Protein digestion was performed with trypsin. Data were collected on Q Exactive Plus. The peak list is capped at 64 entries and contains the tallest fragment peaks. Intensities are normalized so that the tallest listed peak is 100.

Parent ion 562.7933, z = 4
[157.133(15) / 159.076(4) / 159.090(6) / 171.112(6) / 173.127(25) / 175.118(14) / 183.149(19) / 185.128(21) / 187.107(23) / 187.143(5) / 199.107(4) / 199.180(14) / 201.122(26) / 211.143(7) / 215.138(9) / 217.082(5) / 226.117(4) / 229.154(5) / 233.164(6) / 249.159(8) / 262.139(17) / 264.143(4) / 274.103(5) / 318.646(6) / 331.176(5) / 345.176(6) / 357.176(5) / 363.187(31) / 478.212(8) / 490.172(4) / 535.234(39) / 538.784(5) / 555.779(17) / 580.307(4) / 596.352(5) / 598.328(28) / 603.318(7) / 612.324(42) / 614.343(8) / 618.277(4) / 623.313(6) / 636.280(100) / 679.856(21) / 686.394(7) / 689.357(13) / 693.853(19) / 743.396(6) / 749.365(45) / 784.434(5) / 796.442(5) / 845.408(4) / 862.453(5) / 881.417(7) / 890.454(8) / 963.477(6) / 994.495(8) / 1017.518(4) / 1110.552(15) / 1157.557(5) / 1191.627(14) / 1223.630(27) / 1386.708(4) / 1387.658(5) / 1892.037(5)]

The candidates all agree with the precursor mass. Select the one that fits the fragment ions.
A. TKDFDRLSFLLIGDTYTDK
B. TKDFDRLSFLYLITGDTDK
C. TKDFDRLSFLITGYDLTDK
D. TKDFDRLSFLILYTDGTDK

B. How many b and y ions match? 9 for A, 17 for B, 9 for C and 12 for D.

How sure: firm, 99%
Annotated peaks: y2 = 262.139; y3 = 363.187; y4 = 478.212; y5 = 535.234; y6 = 636.280; y6(2+) = 318.646; y7 = 749.365; y8 = 862.453; y13(2+) = 743.396; b3 = 345.176; b8 = 963.477; b9 = 1110.552; b9(2+) = 555.779; b10 = 1223.630; b10(2+) = 612.324; b11 = 1386.708; b11(2+) = 693.853; y6-H2O = 618.277; b10-H2O(2+) = 603.318; int(TG) = 159.076; int(LS-CO) = 173.127; int(IT-CO) = 187.143; int(LS) = 201.122; int(IT) = 215.138; int(DT) = 217.082; int(TGD) = 274.103